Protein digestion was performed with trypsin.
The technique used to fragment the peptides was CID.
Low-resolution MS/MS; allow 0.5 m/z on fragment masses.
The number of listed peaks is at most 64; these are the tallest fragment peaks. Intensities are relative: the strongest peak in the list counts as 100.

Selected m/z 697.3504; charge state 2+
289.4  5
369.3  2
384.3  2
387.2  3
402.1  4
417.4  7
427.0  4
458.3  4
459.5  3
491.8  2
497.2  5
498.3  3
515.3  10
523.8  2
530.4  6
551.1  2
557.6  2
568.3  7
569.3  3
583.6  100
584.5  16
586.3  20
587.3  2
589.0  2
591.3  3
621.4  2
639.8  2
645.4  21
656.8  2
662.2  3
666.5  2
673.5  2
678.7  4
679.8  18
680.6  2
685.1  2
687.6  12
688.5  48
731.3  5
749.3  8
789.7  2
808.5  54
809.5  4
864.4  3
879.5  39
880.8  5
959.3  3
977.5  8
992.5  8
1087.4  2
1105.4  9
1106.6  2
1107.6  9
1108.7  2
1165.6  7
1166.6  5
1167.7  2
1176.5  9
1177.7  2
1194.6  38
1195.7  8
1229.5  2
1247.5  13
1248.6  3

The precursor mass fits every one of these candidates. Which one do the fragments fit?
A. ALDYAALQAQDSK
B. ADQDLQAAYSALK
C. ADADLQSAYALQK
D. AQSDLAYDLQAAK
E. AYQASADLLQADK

D fits best.

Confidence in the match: high, 99%
Annotation: 808.5 -> y(7) | 688.5 -> p-H2O++ | 879.5 -> y(8) | 1194.6 -> y(11) | 645.4 -> y(6) | 586.3 -> b(6) | 1247.5 -> b(12) | 515.3 -> b(5) | 1105.4 -> b(10) | 1107.6 -> y(10) | 1176.5 -> b(11) | 992.5 -> y(9) | 749.3 -> b(7) | 1195.7 -> y(11) iso1 | 977.5 -> b(9) | 417.4 -> y(4) | 568.3 -> b(6)-H2O | 530.4 -> y(5) | 731.3 -> b(7)-H2O | 497.2 -> b(5)-H2O | 809.5 -> y(7) iso1 | 402.1 -> b(4) | 864.4 -> b(8) | 1248.6 -> b(12) iso1 | 1229.5 -> b(12)-H2O | 1108.7 -> y(10) iso1 | 1106.6 -> b(10) iso1 | 1087.4 -> b(10)-H2O | 587.3 -> b(6) iso1